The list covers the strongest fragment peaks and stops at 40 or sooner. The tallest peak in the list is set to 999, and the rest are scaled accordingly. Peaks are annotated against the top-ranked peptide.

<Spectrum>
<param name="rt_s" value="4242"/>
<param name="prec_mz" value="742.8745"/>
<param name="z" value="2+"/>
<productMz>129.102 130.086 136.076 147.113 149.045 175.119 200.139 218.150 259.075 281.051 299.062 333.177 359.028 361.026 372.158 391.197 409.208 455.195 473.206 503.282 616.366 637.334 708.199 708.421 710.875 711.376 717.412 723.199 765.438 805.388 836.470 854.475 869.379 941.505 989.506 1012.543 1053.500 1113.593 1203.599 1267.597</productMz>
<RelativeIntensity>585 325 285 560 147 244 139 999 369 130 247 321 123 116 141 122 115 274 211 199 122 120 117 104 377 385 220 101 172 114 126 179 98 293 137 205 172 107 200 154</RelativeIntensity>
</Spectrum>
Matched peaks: 218.15 (y(2)), 129.10 (y(1)-H2O), 147.11 (y(1)), 711.38 (prec-CH4SO++ iso1), 710.88 (prec-CH4SO++), 259.08 (b(2)), 130.09 (y(1)-NH3), 333.18 (y(3)), 941.51 (y(9)), 455.20 (b(4)-H2O), 717.41 (y(7)), 473.21 (b(4)), 1012.54 (y(10)), 1203.60 (b(12)-CH4SO), 503.28 (y(5)), 854.48 (y(8)), 1053.50 (b(10)), 1267.60 (b(12)), 372.16 (b(3)), 200.14 (y(2)-H2O), 989.51 (b(10)-CH4SO), 836.47 (y(8)-H2O), 616.37 (y(6)), 409.21 (b(4)-CH4SO), 805.39 (b(8)-CH4SO), 1113.59 (y(11)), 869.38 (b(8))
Possible sequences:
1. (-17.03)-QM(+15.99)LTASHTLAVDAK, probability 0.99
Modified residues: cyclisation to pyroglutamate on the N-terminus and oxidation on M2; Molecular formula: C63H105N17O22S; Precursor error: +0.2 ppm; Explained intensity: 78%; Source protein: Protein-tyrosine kinase 2-beta (PTK2B, Q14289); Species: Homo sapiens; Observed mass: 1483.734 Da; Stretches of unproven order: Q1-M2

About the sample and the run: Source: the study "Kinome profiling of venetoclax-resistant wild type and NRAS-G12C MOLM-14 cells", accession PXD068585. Species of origin: Homo sapiens. Recorded for this sample: strain: MOLM-14; material: cells; genotype: NRAS G12C; extract: multiplexed kinase inhibitor bead enrichment. Proteins were digested with trypsin. Peptides were fragmented with HCD and the spectra were recorded on Q Exactive HF.